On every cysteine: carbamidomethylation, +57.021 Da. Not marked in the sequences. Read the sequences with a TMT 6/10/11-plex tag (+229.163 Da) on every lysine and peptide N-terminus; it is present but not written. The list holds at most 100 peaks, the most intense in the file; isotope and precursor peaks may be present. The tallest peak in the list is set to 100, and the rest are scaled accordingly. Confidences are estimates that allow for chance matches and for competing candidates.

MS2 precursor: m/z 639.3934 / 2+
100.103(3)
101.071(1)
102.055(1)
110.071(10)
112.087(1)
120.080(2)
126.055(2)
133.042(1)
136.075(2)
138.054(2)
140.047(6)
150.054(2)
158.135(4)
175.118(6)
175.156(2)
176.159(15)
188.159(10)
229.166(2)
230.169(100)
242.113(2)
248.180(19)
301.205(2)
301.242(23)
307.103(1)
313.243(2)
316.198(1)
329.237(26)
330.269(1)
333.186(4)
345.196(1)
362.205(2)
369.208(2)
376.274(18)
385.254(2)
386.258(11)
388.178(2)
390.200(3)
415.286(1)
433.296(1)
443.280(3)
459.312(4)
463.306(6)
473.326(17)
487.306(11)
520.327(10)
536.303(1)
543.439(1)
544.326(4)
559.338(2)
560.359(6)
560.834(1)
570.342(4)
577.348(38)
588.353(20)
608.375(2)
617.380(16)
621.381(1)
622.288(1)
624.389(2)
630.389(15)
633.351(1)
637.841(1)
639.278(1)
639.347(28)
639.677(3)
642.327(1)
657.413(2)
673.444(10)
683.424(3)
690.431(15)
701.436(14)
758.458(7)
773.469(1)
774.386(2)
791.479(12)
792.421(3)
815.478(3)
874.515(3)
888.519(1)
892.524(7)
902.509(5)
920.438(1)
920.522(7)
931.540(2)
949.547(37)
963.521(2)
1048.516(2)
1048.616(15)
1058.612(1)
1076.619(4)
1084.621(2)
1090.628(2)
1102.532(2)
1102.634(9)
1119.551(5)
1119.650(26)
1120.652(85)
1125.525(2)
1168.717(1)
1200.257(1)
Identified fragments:
ion	m/z
whole tag	230.169
a1	301.242
b1	329.237
y1	376.274
b2	386.258
a3	459.312
y2	463.306
b3	487.306
y3	520.327
y4-H2O	559.338
a4	560.359
b4-H2O	570.342
y4	577.348
b4	588.353
parent-H2O²⁺	630.389
a5	673.444
b5-H2O	683.424
y5	690.431
b5	701.436
b6	758.458
y6-H2O	773.469
y6	791.479
b7	815.478
y7-H2O	874.515
y7	892.524
b8	902.509
y8-H2O	931.540
y8	949.547
Top candidate: VGTTIGGSK
Estimated probability: 0.99
Modifications: only the fixed ones
Molecular formula: C50[13C]8H102N12[15N]2O17
Theoretical neutral mass: 1276.7756 Da
Mass error: -2.7 ppm
Intensity explained: 52%
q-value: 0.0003
Protein match: Poly [ADP-ribose] polymerase (NEMVEDRAFT_v1g88355, A7RNW1)
Protein's organism: Nematostella vectensis
Residues whose order the peaks leave open: none

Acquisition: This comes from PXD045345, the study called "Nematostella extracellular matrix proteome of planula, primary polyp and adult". Sampled organism(s): Nematostella vectensis. Conditions of this sample: material: decellularized mesoglea (extracellular matrix). The enzyme used for digestion was trypsin. Acquisition was done on Q Exactive.